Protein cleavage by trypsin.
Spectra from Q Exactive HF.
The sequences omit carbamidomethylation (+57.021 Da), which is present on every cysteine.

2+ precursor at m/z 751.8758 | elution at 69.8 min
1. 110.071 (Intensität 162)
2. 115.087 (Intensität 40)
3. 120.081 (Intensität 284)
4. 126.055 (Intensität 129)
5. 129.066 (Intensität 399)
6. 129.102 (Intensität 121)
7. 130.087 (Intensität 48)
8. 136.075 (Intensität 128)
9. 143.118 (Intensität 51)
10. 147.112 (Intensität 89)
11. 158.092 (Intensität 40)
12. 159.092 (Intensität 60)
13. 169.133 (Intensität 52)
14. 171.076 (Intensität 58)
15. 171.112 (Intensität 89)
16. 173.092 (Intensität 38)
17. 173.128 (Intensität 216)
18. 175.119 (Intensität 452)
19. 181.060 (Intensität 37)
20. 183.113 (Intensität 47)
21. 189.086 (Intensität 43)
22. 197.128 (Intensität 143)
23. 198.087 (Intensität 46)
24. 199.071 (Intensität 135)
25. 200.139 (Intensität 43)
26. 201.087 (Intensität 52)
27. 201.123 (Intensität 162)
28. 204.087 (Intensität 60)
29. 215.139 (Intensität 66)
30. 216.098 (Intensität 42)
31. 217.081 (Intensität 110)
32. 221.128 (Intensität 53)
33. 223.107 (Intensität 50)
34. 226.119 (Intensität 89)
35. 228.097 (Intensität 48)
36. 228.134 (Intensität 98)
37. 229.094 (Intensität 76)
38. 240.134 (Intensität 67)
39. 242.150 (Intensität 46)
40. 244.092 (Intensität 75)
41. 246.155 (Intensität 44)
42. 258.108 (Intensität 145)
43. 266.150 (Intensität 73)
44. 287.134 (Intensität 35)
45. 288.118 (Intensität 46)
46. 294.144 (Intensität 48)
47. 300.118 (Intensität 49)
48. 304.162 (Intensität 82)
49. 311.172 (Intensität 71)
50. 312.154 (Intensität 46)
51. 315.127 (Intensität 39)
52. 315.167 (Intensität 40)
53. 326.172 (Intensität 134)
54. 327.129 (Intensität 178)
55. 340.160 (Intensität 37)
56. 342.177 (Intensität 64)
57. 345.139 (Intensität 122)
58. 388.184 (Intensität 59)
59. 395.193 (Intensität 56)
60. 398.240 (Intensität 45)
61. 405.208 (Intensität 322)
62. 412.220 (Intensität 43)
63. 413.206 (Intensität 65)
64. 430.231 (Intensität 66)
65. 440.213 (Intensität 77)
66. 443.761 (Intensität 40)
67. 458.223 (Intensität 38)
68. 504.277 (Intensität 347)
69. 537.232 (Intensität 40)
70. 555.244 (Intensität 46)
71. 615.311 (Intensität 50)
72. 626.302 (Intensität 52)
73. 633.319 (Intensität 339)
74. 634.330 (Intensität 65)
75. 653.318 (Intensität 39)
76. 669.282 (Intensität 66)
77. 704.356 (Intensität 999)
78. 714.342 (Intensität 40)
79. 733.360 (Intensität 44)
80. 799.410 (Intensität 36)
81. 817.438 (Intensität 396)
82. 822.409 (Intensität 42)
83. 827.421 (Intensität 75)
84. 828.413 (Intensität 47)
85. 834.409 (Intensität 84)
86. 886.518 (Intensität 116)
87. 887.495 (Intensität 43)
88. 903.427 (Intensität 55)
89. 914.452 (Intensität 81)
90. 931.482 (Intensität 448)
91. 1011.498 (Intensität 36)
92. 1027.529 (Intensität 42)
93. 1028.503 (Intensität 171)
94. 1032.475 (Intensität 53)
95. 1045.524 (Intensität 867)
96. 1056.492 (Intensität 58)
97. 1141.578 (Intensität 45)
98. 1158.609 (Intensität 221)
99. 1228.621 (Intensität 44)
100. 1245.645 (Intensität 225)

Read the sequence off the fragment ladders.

The precursor's neutral mass is 1501.737 Da, given m/z 751.8758 and charge 2+.

y-ion series, C-terminus onward, starting at 19.018 (water plus a proton):
y1 175.119: +156.101 = R
y2 304.162: +129.043 = E
y3 405.208: +101.046 = T
y4 504.277: +99.069 = V
y5 633.319: +129.042 = E
y6 704.356: +71.037 = A
y7 817.438: +113.082 = L/I
y8 931.482: +114.044 = N
y9 1045.524: +114.042 = N
y10 1158.609: +113.085 = L/I
y11 1245.645: +87.036 = S
The whole peptide (MH+) lies 257.10 above the last y ion, matching a gap (could be A + W, or C(+57.02) + P, or E + Q, in either order)

b series, N-terminal residue first, counted from a proton (1.007):
b ion 129.066: +128.059 = a gap (could be Q, or A + G, in either order)
b ion 258.108: +129.042 = E
b ion 345.139: +87.031 = S
b ion 458.223: +113.084 = L/I

From these steps alone: (128.059 Da)ESLNNLAEVTER. L stands for leucine or isoleucine, which have the same mass.

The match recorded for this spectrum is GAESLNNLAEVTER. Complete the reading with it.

The gap of 128.059 is GA, calculated 128.059.
The peptide's calculated mass is 1501.737 Da.

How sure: 99%
Fragment assignments: 129.07 b2, 158.09 y1-NH3, 173.09 AE-CO internal, 173.13 SL-CO internal, 175.12 y1, 183.11 SL-H2O internal, 189.09 ES-CO internal, 199.07 ES-H2O internal, 200.14 LN-CO internal, 201.09 AE internal, 201.12 SL internal, 217.08 ES internal, 228.13 LN internal, 229.09 NN internal, 258.11 b3, 287.13 y2-NH3, 288.12 AES internal, 304.16 y2, 315.17 SLN internal, 327.13 b4-H2O, 342.18 LNN internal, 345.14 b4, 388.18 y3-NH3, 405.21 y3, 430.23 a5, 440.21 b5-H2O, 458.22 b5, 504.28 y4, 555.24 b6-NH3, 615.31 y5-H2O, 633.32 y5, 669.28 b7-NH3, 704.36 y6, 817.44 y7, 914.45 y8-NH3, 931.48 y8, 1028.50 y9-NH3, 1045.52 y9, 1141.58 y10-NH3, 1158.61 y10, 1228.62 y11-NH3, 1245.65 y11